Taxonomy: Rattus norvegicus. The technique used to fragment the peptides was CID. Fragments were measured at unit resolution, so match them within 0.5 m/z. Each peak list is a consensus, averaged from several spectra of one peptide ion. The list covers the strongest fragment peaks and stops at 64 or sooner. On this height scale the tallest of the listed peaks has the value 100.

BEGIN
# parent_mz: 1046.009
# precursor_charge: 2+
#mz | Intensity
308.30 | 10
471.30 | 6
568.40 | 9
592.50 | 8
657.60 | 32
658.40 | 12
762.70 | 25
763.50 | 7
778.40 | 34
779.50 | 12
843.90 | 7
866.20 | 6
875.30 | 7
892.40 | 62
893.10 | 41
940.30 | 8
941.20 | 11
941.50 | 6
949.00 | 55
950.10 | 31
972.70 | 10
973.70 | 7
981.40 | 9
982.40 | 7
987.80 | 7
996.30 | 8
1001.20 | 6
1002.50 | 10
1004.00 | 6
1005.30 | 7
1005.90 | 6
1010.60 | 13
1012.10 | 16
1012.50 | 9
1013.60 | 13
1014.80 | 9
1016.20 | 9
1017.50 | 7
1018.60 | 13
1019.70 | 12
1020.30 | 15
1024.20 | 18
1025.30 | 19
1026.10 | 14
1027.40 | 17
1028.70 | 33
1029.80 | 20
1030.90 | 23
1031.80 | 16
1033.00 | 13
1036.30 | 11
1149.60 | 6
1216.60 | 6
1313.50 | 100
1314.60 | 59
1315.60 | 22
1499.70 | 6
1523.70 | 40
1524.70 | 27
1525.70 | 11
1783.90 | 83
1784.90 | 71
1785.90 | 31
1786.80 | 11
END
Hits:
1. GHIPYPLPPNYSYGLC[Carbamidomethyl]SR | 99%
Modified residues: carbamidomethylation on C16
Molecular formula: C96H139N25O26S
Intensity explained: 55%
Cleavages seen: 10 of 17
Residues the ladder does not order: P6-L7, Y11-Y13, G14-R18
Ions assigned:
592.50 → y5
1005.30 → y8
1216.60 → y10
1313.50 → y11
657.60 → y11^2
1523.70 → y13
762.70 → y13^2
843.90 → y14^2
1783.90 → y15
892.40 → y15^2
949.00 → y16^2
1017.50 → y17^2
308.30 → b3
568.40 → b5
778.40 → b7
875.30 → b8
972.70 → b9
1499.70 → b13
779.50 → b7 iso1
973.70 → b9 iso1
1314.60 → y11 iso1
1524.70 → y13 iso1
1784.90 → y15 iso1